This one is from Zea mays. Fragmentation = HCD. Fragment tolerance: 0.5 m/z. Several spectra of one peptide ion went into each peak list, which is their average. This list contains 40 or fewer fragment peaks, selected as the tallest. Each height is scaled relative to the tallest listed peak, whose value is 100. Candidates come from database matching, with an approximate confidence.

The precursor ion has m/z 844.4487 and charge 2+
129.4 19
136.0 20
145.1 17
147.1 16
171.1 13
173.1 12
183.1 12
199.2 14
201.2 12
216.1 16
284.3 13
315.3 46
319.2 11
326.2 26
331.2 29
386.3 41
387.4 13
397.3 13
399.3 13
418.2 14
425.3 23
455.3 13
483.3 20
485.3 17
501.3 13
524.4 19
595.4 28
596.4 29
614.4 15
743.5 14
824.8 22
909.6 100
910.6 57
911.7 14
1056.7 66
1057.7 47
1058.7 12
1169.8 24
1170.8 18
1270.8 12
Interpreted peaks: 909.6 y9 | 1056.7 y10 | 910.6 y9 isotope | 1057.7 y10 isotope | 315.3 y3 | 386.3 y4 | 331.2 b4 | 1169.8 y11 | 1170.8 y11 isotope | 485.3 y5 | 145.1 b2 | 147.1 y1 | 216.1 b3 | 614.4 b7-H2O | 418.2 b5 | 455.3 y9++ | 501.3 b6-H2O | 387.4 y4 isotope | 1270.8 y12 | 201.2 y2-NH3
Assignment: SGADSTLFPLDVVAPAK
Posterior probability: 0.99
Modified residues: none | Molecular formula: C76H122N18O25 | Matched intensity: 63% | Cleavages seen: 11 of 16 | Order taken from the database: S1-G2, P9-V12, P15-A16